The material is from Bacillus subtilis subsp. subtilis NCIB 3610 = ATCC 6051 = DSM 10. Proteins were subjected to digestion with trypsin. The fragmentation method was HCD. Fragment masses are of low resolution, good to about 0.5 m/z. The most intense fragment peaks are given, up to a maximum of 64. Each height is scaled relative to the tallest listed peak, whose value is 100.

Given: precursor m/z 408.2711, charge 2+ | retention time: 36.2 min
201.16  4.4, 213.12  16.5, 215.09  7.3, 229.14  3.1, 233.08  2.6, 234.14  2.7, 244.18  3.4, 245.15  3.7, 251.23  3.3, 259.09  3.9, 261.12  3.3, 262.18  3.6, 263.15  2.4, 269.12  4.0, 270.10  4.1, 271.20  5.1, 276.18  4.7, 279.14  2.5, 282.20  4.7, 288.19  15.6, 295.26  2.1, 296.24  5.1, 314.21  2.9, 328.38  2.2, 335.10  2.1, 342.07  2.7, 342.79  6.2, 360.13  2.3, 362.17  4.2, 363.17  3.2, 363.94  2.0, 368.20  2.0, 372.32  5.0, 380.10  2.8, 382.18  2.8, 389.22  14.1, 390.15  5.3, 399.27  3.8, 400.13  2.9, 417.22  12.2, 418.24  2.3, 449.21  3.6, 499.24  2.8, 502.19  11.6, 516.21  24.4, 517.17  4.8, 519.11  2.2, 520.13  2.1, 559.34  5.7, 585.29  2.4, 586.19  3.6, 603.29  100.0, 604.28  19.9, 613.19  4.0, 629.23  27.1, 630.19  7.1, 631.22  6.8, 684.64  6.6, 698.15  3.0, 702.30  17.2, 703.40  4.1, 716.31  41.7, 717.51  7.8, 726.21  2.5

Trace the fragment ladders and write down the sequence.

For precursor m/z 408.2711 and charge 2+: neutral mass 814.528 Da.

We read the y series from the C-terminus, starting from water plus a proton (19.018):
y2 276.18: +257.16 = a gap, perhaps A + W, or C(+57.02) + P, or E + K/Q, or R + T
y3 389.22: +113.04 = L/I
y4 502.19: +112.97 = L/I
y5 603.29: +101.10 = T
y6 702.30: +99.01 = V
Step from the last y ion to MH+: 113.23 = L/I

b ladder as read from the N-terminus, with a proton (1.007) as the base:
b2 213.12: +212.11 = a gap, perhaps D + P, or L/I + V
b3 314.21: +101.09 = T

These steps get as far as LVTLL[257.16], leaving the gaps open. Read L as L or I.

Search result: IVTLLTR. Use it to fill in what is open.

Gap 257.16 -> TR (257.149)
Calculated mass 814.528 Da; observed 814.528 Da.

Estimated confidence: very high
Ion assignments:
ion	m/z
b2	213.12
y2	276.18
b3	314.21
y3	389.22
y3 13C	390.15
y4	502.19
y5-H2O	585.29
y5	603.29
y5 13C	604.28
y6	702.30
y6 13C	703.40